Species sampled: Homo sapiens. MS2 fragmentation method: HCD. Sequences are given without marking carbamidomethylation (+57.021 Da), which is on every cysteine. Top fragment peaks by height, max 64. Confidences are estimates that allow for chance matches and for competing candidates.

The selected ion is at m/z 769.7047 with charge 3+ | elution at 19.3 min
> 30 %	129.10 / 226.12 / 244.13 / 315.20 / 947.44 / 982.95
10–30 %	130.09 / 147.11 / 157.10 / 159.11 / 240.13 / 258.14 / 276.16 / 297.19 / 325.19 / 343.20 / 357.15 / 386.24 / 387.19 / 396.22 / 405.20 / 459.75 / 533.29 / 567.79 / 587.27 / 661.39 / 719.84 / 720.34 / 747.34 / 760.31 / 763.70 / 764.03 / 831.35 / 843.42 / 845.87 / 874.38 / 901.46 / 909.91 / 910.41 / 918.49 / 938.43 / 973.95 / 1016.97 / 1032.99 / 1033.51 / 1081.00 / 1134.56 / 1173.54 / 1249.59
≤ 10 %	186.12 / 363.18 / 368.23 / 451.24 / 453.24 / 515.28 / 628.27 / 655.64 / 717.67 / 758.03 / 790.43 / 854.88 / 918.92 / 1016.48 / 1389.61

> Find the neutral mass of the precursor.
The neutral mass is 2306.092 Da, from (m/z − 1.00728) × 3.

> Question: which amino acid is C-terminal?
K (lysine).

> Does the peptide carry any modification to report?
None.

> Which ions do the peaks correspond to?
129.10 [y_1-H2O]; 130.09 [y_1-NH3]; 147.11 [y_1]; 186.12 [GK internal]; 258.14 [y_2-H2O]; 276.16 [y_2]; 368.23 [EKK-H2O internal]; 386.24 [EKK internal]; 387.19 [y_3-H2O]; 405.20 [y_3]; 451.24 [y_7-NH3(2+)]; 459.75 [y_7(2+)]; 515.28 [y_4-H2O]; 533.29 [y_4]; 567.79 [y_9(2+)]; 587.27 [b_11(2+)]; 655.64 [y_17(3+)]; 661.39 [y_5]; 717.67 [y_19(3+)]; 763.70 [p-H2O(3+)]; 764.03 [p-NH3(3+)]; 790.43 [y_6]; 843.42 [b_8]; 845.87 [y_14-H2O(2+)]; 854.88 [y_14(2+)]; 901.46 [y_7-NH3]; 910.41 [y_15-NH3(2+)]; 918.49 [y_7]; 918.92 [y_15(2+)]; 938.43 [y_16-H2O(2+)]; 947.44 [y_16(2+)]; 973.95 [y_17-H2O(2+)]; 982.95 [y_17(2+)]; 1016.48 [b_18(2+)]; 1016.97 [b_18(2+) iso1]; 1033.51 [y_8]; 1081.00 [b_19(2+)]; 1134.56 [y_9]; 1173.54 [b_11]; 1249.59 [y_10]

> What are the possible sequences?
RSVAGKEDNTDTDQEKKEEK (firm, 99%)